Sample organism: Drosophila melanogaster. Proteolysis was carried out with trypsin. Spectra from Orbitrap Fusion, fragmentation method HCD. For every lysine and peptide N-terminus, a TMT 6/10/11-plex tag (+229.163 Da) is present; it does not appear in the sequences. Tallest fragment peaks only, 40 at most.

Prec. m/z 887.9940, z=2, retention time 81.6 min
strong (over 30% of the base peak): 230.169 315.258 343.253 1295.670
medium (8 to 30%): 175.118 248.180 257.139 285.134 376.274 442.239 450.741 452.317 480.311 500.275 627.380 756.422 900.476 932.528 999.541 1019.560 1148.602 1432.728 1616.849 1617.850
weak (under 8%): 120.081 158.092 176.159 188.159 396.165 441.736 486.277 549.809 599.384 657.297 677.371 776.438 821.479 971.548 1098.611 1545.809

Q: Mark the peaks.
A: 175.118 y1 +R, 677.371 y6, 776.438 y7 +V, 932.528 y9 +GV, 1019.560 y10 +S, 1148.602 y11 +E, 1295.670 y12 +F, 1432.728 y13 +H, 343.253 b1 +L, 480.311 b2 +H, 627.380 b3 +F, 756.422 b4 +E, 900.476 b6 +SG, 999.541 b7 +V, 500.275 b7++, 1098.611 b8 +V, 549.809 b8++, 158.092 y1-NH3, 442.239 y4-NH3, 315.258 a1, 452.317 a2, 599.384 a3, 971.548 a7, 257.139 int(HF-CO), 285.134 int(HF), 120.081 F immonium, 230.169 cleaved tag

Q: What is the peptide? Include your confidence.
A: LHFESGVVFANGIR
How sure: very strong
Lower-ranked matches: none found

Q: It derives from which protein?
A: RE21095p (GstE6, Q7JZM3), residues 109 to 122.

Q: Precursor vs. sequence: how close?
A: Theoretical m/z 887.9937; mass error +0.3 ppm.